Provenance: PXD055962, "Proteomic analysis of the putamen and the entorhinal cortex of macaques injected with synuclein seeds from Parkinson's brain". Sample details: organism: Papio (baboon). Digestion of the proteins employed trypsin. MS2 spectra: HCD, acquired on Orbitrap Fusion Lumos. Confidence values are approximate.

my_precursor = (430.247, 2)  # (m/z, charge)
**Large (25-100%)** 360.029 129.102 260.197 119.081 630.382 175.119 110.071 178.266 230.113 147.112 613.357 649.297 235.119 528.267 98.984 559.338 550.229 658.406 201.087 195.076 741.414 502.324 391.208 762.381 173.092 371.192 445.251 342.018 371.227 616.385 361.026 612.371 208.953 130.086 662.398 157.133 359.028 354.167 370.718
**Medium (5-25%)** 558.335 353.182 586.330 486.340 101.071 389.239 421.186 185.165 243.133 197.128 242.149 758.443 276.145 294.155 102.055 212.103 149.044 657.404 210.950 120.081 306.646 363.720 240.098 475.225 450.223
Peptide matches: {"TQQLEIK": 0.80, "TQQLELK": 0.15}
These differ only by I and L, which have the same mass.
Observed mass: 858.479 Da
Fragment ions for the leading candidate: y1-H2O (129.10) | y2 (260.20) | y5 (630.38) | b2 (230.11) | y1 (147.11) | y5-NH3 (613.36) | y6-NH3 (741.41) | y4 (502.32) | int(QLE) (371.19) | y3-H2O (371.23) | y5-H2O (612.37) | y1-NH3 (130.09) | y6-H2O++ (370.72) | int(QLE-H2O) (353.18) | imm. Q (101.07) | y3 (389.24) | y6 (758.44) | imm. E (102.06) | b2-H2O (212.10)
Probably mixed in: GVHPHIVEMDR (3+), giving y1 (175.12) | b3 (294.16) | b4 (391.21) | y3 (421.19) | b5 (528.27) | y4 (550.23) | y5 (649.30) | y6 (762.38)